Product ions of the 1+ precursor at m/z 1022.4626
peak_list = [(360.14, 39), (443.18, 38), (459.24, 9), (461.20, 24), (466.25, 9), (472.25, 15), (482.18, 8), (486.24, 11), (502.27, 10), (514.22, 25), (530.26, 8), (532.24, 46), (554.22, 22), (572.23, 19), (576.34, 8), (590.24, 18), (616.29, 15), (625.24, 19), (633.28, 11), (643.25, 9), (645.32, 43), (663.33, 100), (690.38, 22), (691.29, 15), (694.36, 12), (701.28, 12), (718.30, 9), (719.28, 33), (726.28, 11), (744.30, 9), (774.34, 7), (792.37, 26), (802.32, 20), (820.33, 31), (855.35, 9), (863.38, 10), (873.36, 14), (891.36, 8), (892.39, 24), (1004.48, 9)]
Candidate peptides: {"TEEPDFTAL": "99%"}
Modifications: none | Calculated mass: 1021.4604 Da | Bonds covered: 5 of 8 | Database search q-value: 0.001 | Protein: Retinoblastoma-associated protein (RB1, P06400) | Protein positions: 52-60 | Taxon: Homo sapiens | Observed mass: 1021.455 Da
Peak labels: y6 (663.33); y7 (792.37); b3 (360.14); b6 (719.28); b7 (820.33); b8 (891.36); y6-H2O (645.32); y7-H2O (774.34); b5-H2O (554.22); b6-H2O (701.28); b7-H2O (802.32); b8-H2O (873.36); a6 (691.29); a8 (863.38); int. PDFT (461.20); int. PDFTA (532.24)

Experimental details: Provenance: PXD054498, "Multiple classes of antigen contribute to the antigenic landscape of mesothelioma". Sample species: Homo sapiens. Sample details: material: pleural effusion cells; clinical group: epithelioid malignant pleural mesothelioma; extract: HLA class I peptides (W6/32 immunoprecipitation). Digestion protocol: none (no protease). These spectra were measured on Bruker Daltonics timsTOF series.